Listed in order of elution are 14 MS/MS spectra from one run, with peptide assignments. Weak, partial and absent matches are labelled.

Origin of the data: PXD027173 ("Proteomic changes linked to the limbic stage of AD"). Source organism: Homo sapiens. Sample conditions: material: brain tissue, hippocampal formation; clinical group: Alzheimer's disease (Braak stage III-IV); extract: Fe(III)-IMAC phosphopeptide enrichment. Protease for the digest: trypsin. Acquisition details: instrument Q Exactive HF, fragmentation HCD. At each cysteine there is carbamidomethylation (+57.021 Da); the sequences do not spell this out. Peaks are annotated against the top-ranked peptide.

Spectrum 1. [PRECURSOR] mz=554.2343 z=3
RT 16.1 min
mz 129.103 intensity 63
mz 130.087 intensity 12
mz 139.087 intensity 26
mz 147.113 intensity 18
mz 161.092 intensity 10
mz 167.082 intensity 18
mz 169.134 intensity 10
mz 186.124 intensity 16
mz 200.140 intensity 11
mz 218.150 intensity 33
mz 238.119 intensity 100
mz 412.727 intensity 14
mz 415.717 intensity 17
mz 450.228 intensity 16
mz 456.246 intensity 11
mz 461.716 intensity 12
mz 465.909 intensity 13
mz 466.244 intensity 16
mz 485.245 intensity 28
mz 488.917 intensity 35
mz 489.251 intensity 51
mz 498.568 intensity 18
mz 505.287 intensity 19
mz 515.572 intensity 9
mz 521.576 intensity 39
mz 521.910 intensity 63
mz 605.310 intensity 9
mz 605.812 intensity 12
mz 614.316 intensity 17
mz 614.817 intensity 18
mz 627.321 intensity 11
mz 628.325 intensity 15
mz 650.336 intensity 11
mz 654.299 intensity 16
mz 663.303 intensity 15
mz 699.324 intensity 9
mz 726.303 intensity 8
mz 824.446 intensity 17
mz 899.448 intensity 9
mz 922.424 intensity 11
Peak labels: y1-H2O at 129.10, y1-NH3 at 130.09, y1 at 147.11, b2-H3PO4 at 167.08, y2-H2O at 200.14, y2 at 218.15, b3-H3PO4 at 238.12, y7++ at 415.72, y8-H3PO4++ at 450.23, y13+++ at 498.57, prec-H3PO4+++ at 521.58, prec-H3PO4+++ 13C at 521.91, y11-H3PO4++ at 614.32, y11-H3PO4++ 13C at 614.82, y11-H2O++ at 654.30, y11++ at 663.30, y8-H3PO4 at 899.45
Candidates, best first:
#1 S(ph)PAEAKS(ph)PEKEEAK: 90%
Mods: phosphorylation on S1 and phosphorylation on S7
Molecular formula: C63H107N17O31P2
Mass error: +1.0 ppm
Backbone bonds with an ion: 5 of 13
Stretches of unproven order: P2-A3, E4-S7, P8-E12

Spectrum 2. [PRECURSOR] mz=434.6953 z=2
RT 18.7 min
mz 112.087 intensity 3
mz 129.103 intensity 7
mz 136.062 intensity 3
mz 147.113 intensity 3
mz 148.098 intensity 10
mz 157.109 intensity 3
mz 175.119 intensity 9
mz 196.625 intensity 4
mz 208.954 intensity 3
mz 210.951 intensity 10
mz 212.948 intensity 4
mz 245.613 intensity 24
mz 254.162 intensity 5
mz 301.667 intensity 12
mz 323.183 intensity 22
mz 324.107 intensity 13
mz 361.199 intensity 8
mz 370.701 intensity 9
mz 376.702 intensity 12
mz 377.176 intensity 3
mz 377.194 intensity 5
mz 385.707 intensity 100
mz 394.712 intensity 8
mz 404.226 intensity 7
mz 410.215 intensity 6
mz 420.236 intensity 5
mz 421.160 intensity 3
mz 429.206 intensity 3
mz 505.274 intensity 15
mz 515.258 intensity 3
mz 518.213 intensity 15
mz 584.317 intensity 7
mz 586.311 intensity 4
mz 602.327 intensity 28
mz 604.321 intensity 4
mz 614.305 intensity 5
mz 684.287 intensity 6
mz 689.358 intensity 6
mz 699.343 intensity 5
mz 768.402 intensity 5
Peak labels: y1-H2O at 129.10, y1 at 147.11, prec-H3PO4++ at 385.71, y6-H2O at 586.31, y6 at 604.32
Candidates, best first:
#1 S(ph)PSVSPSK: 45%
#2 SPSVS(ph)PSK: 25%
#3 SPS(ph)VSPSK: 10%
Same sequence; the site is what is uncertain.

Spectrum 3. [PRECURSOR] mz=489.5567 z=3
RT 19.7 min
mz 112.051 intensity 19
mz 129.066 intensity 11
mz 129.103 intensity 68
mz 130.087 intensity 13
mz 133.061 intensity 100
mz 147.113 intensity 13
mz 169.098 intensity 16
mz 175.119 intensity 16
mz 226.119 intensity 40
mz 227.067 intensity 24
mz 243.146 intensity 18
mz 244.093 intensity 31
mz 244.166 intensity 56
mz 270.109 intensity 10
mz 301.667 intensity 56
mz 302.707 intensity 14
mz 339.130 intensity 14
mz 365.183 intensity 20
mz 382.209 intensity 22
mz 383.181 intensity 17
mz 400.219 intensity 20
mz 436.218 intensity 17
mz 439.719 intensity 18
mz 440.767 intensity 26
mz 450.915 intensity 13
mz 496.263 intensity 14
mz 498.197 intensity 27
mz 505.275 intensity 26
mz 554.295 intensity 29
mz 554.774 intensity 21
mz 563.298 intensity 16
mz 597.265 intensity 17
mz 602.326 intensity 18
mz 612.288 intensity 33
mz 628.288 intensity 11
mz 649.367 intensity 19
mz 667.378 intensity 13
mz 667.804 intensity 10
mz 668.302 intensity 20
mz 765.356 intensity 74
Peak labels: y1-H2O at 129.10, y1-NH3 at 130.09, y1 at 147.11, b2-NH3 at 227.07, b2 at 244.09, y2 at 244.17, y7++ at 383.18, y4-H3PO4 at 400.22, y4 at 498.20, y10++ at 554.77, y11-H3PO4++ at 563.30, y5 at 597.27, y11++ at 612.29, y7-H3PO4 at 667.38, y12-NH3++ at 667.80, y6 at 668.30, y7 at 765.36
Candidates, best first:
#1 DQDTNKPAVSS(ph)PK: 75%
#2 DQDTNKPAVS(ph)SPK: 25%
Same sequence; the site is what is uncertain.

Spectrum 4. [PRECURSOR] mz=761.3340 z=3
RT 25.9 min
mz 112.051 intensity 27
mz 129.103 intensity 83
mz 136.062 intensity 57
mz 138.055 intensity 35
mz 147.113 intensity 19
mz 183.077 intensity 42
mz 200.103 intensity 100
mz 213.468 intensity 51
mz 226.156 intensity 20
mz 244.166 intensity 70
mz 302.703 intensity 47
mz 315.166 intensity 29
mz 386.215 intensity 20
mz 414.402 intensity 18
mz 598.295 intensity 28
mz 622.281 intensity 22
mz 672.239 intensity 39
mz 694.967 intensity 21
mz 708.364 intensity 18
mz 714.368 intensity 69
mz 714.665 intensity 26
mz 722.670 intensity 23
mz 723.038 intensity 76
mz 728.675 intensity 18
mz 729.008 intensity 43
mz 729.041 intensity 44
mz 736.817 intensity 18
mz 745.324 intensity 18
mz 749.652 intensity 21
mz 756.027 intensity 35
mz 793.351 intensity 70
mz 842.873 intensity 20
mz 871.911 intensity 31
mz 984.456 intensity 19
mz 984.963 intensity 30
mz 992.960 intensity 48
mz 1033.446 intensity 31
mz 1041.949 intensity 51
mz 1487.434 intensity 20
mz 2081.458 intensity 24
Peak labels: y1-H2O at 129.10, y1 at 147.11, b2-NH3 at 183.08, b2 at 200.10, y2-H2O at 226.16, y2 at 244.17, y19+++ at 694.97, prec-H3PO4+++ at 728.68, prec-H3PO4+++ 13C at 729.01, b14-NH3++ at 736.82, b14++ at 745.32, y7 at 793.35, y16-H3PO4++ at 871.91, y19-H3PO4++ at 992.96, y19-NH3++ at 1033.45, y19++ at 1041.95
Candidates, best first:
#1 AQGGQTQSPTKSHT(ph)PSPTS(ph)PK: 20%
#2 AQGGQTQSPTKS(ph)HTPSPTS(ph)PK: 20%
#3 AQGGQTQS(ph)PTKSHTPSPTS(ph)PK: 20%
#4 AQGGQTQSPT(ph)KSHTPSPTS(ph)PK: 5%
Same sequence; the site is what is uncertain.

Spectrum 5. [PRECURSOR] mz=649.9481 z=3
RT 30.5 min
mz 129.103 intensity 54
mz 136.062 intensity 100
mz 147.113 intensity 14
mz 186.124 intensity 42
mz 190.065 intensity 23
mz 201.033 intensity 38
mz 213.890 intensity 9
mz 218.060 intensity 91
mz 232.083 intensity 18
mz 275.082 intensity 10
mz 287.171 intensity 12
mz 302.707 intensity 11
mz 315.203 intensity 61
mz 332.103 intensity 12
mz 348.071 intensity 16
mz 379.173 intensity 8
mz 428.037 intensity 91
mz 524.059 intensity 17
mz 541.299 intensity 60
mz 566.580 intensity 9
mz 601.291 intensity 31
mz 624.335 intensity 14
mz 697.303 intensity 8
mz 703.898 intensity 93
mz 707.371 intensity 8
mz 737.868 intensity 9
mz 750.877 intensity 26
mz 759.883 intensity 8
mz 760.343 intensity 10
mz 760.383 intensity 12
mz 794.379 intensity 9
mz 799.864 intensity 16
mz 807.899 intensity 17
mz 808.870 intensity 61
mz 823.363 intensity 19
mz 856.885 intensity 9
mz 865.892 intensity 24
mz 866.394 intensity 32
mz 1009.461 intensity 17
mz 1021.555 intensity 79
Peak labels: y1-H2O at 129.10, y1 at 147.11, a2 at 190.07, b2 at 218.06, y3 at 315.20, b3 at 332.10, internal PSGH at 379.17, y5 at 541.30, y6-H3PO4 at 624.34, y15-H3PO4++ at 759.88, y14++ at 760.34, y15-H3PO4++ 13C at 760.38, y15-H2O++ at 799.86, y15++ at 808.87, y7 at 823.36, y16-H2O++ at 856.89, y16++ at 865.89, y16++ 13C at 866.39, y9 at 1009.46
Candidates, best first:
#1 GCNPSGHTQSVTT(ph)PEPAK: 90%
#2 GCNPSGHTQSVT(ph)TPEPAK: 10%
Same sequence; the site is what is uncertain.
Mods: phosphorylation on T13
Molecular formula: C76H123N24O32PS
Mass error: +1.6 ppm
Backbone bonds with an ion: 8 of 17
Stretches of unproven order: G1-C2, S5-Q9, S10-V11, T12-T13, P14-E15, P16-A17

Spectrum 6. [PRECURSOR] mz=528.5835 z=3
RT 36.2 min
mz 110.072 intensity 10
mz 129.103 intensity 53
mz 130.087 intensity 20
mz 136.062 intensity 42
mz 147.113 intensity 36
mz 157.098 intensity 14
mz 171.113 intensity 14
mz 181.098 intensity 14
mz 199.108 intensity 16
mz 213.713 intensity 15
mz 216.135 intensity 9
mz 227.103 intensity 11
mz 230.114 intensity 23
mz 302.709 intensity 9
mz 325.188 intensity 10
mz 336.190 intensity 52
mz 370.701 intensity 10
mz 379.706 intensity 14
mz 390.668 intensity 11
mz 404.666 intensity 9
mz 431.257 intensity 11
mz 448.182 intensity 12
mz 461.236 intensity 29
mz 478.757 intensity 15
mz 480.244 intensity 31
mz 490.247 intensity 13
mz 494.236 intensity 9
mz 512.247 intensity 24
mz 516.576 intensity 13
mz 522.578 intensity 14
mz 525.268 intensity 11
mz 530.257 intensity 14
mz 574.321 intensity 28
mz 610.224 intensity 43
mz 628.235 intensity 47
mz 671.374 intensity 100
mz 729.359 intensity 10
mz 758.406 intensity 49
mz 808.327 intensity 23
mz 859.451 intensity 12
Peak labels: y1-H2O at 129.10, y1-NH3 at 130.09, y1 at 147.11, b2-NH3 at 199.11, b2 at 216.14, internal PLN at 325.19, y6++ at 336.19, y7-H2O++ at 370.70, y7++ at 379.71, b8-H2O++ at 404.67, b9-H2O++ at 448.18, y4 at 461.24, y9++ at 478.76, prec-H2O+++ at 522.58, internal PLNAE at 525.27, b6-H3PO4 at 530.26, y5 at 574.32, b6-H2O at 610.22, b6 at 628.24, y6 at 671.37, y7 at 758.41, b8-H2O at 808.33, y8 at 859.45
Candidates, best first:
#1 KSS(ph)TGSPTSPLNAEK: 55%
#2 KSST(ph)GSPTSPLNAEK: 20%
#3 KSSTGS(ph)PTSPLNAEK: 15%
Same sequence; the site is what is uncertain.

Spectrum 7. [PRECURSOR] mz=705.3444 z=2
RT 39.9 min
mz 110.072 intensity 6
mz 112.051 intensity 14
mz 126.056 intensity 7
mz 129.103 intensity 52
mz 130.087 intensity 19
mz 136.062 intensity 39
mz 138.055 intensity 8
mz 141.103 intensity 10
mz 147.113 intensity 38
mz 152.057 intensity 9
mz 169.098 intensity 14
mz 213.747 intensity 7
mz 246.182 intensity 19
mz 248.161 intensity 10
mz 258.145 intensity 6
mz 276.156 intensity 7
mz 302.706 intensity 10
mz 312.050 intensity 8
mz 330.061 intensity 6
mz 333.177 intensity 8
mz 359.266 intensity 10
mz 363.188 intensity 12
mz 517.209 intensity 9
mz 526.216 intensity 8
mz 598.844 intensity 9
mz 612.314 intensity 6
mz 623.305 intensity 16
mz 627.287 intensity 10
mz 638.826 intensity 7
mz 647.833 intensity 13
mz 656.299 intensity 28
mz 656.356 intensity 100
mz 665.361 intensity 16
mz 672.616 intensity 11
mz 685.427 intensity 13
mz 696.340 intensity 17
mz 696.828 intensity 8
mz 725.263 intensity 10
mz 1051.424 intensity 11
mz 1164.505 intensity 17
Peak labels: y1-H2O at 129.10, y1-NH3 at 130.09, y1 at 147.11, y2 at 246.18, y3 at 359.27, b9-H2O++ at 517.21, b9++ at 526.22, y11-H3PO4++ at 598.84, y10++ at 612.31, b6-H3PO4 at 627.29, y11-H2O++ at 638.83, y11++ at 647.83, prec-H3PO4++ at 656.36, y6 at 685.43, prec-H2O++ at 696.34, prec-NH3++ at 696.83, b6 at 725.26, b9 at 1051.42, b10 at 1164.51
Candidates, best first:
#1 DATNRS(ph)PTQIVK: 90%
#2 DAT(ph)NRSPTQIVK: 10%
Same sequence; the site is what is uncertain.
Mods: phosphorylation on S6
Molecular formula: C55H97N18O23P
Mass error: +2.2 ppm
Backbone bonds with an ion: 6 of 11
Stretches of unproven order: T3-S6, P7-Q9

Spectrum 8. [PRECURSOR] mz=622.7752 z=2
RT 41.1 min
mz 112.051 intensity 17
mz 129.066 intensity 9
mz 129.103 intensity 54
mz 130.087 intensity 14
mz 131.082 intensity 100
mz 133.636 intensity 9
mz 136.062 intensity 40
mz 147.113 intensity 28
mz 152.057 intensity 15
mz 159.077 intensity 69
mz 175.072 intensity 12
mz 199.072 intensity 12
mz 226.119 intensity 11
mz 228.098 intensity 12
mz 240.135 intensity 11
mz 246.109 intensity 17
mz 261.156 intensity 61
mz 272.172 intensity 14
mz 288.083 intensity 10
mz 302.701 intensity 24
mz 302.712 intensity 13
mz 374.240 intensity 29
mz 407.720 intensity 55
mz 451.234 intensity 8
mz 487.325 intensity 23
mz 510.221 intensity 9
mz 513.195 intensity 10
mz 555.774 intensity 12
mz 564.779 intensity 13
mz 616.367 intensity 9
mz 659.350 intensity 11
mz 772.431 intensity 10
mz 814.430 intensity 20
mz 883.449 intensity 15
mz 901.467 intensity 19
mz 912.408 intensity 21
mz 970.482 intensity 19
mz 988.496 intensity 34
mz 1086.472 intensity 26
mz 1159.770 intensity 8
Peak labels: y1-H2O at 129.10, y1-NH3 at 130.09, a2 at 131.08, y1 at 147.11, b2 at 159.08, internal SS at 175.07, b3-H2O at 228.10, b3 at 246.11, y2 at 261.16, y3 at 374.24, y7-H3PO4++ at 407.72, y8-H3PO4++ at 451.23, y4 at 487.33, y5 at 616.37, y7-H3PO4 at 814.43, y8-H3PO4 at 901.47, y7 at 912.41, y9-H3PO4 at 988.50, y9 at 1086.47
Candidates, best first:
#1 SASSS(ph)EELINK: 99%
Mods: phosphorylation on S5
Molecular formula: C47H82N13O24P
Mass error: +2.0 ppm
Backbone bonds with an ion: 8 of 10
Stretches of unproven order: S1-A2, S5-E6

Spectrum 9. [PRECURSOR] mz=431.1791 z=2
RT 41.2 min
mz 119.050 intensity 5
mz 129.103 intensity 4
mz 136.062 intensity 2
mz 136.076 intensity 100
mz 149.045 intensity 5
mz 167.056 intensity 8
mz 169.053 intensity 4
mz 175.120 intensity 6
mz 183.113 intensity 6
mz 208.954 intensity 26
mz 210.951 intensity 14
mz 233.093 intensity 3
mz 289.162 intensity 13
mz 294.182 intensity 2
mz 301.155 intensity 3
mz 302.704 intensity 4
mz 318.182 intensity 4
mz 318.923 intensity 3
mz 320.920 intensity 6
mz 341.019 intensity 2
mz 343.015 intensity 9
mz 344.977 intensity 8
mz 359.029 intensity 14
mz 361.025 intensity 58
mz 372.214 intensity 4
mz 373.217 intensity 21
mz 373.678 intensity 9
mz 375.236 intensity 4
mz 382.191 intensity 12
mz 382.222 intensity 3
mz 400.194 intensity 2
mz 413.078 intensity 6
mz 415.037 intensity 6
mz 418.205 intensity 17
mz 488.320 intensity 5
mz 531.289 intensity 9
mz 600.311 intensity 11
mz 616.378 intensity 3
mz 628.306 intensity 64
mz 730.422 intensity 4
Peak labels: Imm-Y at 136.08, y1 at 175.12, b2-H3PO4 at 233.09, y3 at 289.16, prec-H3PO4++ at 382.19, y4-H2O at 400.19, y4 at 418.21, y5 at 531.29, y6-H3PO4 at 600.31
Candidates, best first:
#1 YS(ph)LEGGR: 99%
Mods: phosphorylation on S2
Molecular formula: C33H53N10O15P
Mass error: +0.8 ppm
Backbone bonds with an ion: 4 of 6
Stretches of unproven order: Y1-S2

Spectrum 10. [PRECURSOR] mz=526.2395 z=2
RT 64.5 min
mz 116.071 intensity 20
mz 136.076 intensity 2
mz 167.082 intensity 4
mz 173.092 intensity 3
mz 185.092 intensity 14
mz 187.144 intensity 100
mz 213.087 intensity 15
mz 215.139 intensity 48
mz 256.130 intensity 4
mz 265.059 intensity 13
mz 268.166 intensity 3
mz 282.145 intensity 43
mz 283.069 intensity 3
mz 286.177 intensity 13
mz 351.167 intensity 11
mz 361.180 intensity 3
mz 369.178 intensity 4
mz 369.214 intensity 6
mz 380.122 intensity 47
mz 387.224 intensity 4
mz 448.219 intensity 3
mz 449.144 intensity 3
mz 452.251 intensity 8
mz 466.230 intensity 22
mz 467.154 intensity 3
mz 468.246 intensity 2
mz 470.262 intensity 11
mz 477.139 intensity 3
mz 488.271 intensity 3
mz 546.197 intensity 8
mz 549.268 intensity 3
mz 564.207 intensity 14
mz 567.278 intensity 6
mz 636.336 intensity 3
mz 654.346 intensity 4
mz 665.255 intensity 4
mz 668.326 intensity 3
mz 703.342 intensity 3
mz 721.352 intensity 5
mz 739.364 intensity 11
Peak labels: Imm-Y at 136.08, a2 at 187.14, b2 at 215.14, internal TPG at 256.13, b4 at 369.21, b5-H2O at 488.27, y3 at 546.20, y4-H2O at 665.26
Candidates, best first:
#1 LTPGHY(ph)QR: 85%
Mods: phosphorylation on Y6
Molecular formula: C43H67N14O15P
Mass error: -0.3 ppm
Backbone bonds with an ion: 3 of 7
Stretches of unproven order: L1-T2, P3-G4, Y6-R8

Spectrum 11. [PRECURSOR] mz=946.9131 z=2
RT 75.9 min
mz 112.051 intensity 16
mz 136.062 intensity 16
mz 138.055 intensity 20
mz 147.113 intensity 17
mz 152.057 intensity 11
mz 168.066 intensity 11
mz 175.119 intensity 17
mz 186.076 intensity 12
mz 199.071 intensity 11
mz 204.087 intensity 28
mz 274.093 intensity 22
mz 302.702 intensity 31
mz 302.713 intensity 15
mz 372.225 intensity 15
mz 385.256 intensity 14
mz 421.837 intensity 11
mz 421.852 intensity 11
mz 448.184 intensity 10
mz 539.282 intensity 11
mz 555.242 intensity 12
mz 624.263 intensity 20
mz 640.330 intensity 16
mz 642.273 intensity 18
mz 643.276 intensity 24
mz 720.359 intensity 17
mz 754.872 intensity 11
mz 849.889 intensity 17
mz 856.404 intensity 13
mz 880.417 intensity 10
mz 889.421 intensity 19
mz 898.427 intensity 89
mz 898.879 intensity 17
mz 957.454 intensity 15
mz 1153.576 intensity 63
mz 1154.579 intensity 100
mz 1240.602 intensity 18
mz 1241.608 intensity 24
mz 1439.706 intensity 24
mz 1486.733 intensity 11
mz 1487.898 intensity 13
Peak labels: y1 at 147.11, y5 at 539.28, b6-H3PO4 at 555.24, y6 at 640.33, b7-H3PO4 at 642.27, y8 at 856.40, y9 at 957.45, y11 at 1153.58, y12 at 1240.60, y12 13C at 1241.61
Candidates, best first:
#1 SAES(ph)PTSPVTSETGSTFK: 80%
#2 S(ph)AESPTSPVTSETGSTFK: 10%
Same sequence; the site is what is uncertain.

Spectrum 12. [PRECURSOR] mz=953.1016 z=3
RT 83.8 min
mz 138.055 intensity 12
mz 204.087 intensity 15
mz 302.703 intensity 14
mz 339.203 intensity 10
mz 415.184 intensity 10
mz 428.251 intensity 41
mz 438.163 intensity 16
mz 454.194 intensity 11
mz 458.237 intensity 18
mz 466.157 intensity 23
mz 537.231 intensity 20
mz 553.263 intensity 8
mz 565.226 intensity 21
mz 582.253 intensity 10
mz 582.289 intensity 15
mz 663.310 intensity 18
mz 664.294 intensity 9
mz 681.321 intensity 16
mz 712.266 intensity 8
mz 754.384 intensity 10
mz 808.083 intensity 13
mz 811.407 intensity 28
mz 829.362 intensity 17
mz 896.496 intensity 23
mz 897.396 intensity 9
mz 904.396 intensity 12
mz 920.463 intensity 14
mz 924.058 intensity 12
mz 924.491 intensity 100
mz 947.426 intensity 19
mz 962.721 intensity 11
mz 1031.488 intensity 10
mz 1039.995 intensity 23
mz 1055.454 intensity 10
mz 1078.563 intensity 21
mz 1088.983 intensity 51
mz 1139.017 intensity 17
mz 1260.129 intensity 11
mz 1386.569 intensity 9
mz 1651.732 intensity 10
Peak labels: internal PLQ at 339.20, y7++ at 415.18, y4 at 428.25, b5-NH3 at 466.16, b6-NH3 at 565.23, b6 at 582.25, internal PLQAGD at 582.29, b7-H2O at 663.31, b7-NH3 at 664.29, b7 at 681.32, y7 at 829.36, prec-NH3+++ at 947.43, y21-H3PO4++ at 1040.00, y9 at 1055.45, y21++ at 1088.98
Candidates, best first:
#1 (pyro)-QENGAVVPLQAGDGEEGPAPEPHS(ph)PPSK: 60%

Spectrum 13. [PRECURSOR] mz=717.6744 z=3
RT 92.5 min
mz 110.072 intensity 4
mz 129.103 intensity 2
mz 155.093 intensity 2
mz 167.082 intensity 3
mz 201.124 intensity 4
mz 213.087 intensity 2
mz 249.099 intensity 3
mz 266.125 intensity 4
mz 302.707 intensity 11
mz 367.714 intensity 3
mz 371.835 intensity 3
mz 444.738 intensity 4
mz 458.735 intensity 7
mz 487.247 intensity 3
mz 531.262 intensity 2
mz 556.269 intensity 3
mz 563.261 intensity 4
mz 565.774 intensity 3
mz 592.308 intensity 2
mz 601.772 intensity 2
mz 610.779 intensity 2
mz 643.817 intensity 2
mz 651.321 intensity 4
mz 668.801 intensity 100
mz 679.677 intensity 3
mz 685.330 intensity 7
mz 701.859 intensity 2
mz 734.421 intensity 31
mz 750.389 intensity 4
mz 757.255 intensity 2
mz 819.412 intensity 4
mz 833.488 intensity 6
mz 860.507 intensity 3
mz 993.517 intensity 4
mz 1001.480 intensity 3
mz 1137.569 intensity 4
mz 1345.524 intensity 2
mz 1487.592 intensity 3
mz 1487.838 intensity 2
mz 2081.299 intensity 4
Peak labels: Imm-H at 110.07, b2-NH3 at 249.10, b2 at 266.13, y6++ at 367.71, b10-H3PO4++ at 458.74, b11-H3PO4++ at 487.25, b6-NH3 at 563.26, b13-H3PO4++ at 610.78, b7 at 651.32, y13-H3PO4++ at 701.86, y6 at 734.42, b8 at 750.39, b9-H3PO4 at 819.41, y7 at 833.49, y8 at 993.52, y10 at 1137.57
Candidates, best first:
#1 HQAAATAVS(ph)PGSCVPSLYVR: 90%
Mods: phosphorylation on S9
Molecular formula: C89H144N27O31PS
Mass error: +1.6 ppm
Backbone bonds with an ion: 7 of 19
Stretches of unproven order: H1-Q2, A3-A7, S9-P10, G11-S12, P15-R20

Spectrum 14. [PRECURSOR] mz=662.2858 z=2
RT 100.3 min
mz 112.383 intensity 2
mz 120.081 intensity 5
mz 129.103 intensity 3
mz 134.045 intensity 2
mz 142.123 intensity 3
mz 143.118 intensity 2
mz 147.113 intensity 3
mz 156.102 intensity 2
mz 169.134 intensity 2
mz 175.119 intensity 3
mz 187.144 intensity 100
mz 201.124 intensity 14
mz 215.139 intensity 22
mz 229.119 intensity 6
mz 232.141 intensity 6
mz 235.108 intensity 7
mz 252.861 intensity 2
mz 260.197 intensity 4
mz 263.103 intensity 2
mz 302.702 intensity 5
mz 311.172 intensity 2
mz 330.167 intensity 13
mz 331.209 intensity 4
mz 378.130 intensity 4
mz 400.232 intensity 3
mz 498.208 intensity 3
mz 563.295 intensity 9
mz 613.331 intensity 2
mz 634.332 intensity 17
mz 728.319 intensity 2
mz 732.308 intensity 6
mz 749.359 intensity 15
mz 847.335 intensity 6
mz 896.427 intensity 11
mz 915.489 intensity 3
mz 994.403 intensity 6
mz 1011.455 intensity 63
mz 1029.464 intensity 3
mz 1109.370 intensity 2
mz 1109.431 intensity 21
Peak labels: Imm-F at 120.08, y1 at 175.12, a2 at 187.14, internal ID-CO at 201.12, b2 at 215.14, internal ID at 229.12, y2 at 232.14, internal AY at 235.11, internal DF at 263.10, b3 at 330.17, y3 at 331.21, internal DFD at 378.13, y4-H3PO4 at 400.23, y4 at 498.21, y5-H3PO4 at 563.30, y6-H3PO4 at 634.33, y6 at 732.31, y7-H3PO4 at 749.36, y7 at 847.34, y8-H3PO4 at 896.43, y8 at 994.40, y9-H3PO4 at 1011.46, y9 at 1109.43
Candidates, best first:
#1 TIDFDAYS(ph)VGR: 99%
Mods: phosphorylation on S8
Molecular formula: C55H83N14O22P
Mass error: +2.0 ppm
Backbone bonds with an ion: 8 of 10
Stretches of unproven order: T1-I2, A6-Y7